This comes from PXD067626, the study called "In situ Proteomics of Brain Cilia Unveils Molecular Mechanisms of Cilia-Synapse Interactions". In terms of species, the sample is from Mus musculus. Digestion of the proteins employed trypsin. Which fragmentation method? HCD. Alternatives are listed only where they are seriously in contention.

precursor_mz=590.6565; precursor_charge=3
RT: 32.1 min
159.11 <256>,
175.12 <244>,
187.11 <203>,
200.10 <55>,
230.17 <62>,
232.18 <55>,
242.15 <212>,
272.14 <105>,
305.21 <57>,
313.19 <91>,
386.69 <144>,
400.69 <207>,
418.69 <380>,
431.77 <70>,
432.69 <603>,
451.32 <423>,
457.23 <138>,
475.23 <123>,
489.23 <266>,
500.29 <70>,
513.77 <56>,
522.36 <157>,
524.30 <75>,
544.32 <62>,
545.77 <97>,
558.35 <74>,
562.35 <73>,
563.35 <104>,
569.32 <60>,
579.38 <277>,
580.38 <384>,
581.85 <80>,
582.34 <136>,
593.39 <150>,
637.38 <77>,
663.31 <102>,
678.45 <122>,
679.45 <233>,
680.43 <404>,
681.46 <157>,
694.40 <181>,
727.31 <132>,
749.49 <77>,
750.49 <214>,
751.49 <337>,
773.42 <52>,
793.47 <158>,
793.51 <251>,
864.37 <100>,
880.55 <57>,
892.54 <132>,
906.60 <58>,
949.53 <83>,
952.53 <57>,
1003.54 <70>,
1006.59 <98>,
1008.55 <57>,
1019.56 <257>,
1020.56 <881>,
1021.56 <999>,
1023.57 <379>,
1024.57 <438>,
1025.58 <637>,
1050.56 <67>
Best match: (+304.21)-M(+15.99)C(+57.02)DHLISAAK(+304.21)
Chance of being right: 0.99
Modified residues: a TMTpro tag on the N-terminus, oxidation on M1, carbamidomethylation on C2 and a TMTpro tag on K10 | Chemical formula: C63[13C]14H130N16[15N]4O22S2 | Theoretical neutral mass: 1768.9461 Da | Mass error: +0.9 ppm | Share of listed intensity explained: 23% | Backbone bonds with an ion: 7 of 9 | Protein's organism: Mus musculus | Measured neutral mass: 1768.948 Da | Stretches of unproven order: M1-D3
Interpreted peaks: 305.21 (tag ion) | 432.69 (b4²⁺) | 451.32 (y1) | 489.23 (b5²⁺) | 522.36 (y2) | 545.77 (b6²⁺) | 569.32 (prec-CH4SO³⁺) | 593.39 (y3) | 663.31 (b3-CH4SO) | 680.43 (y4) | 727.31 (b3) | 793.51 (y5) | 864.37 (b4) | 906.60 (y6)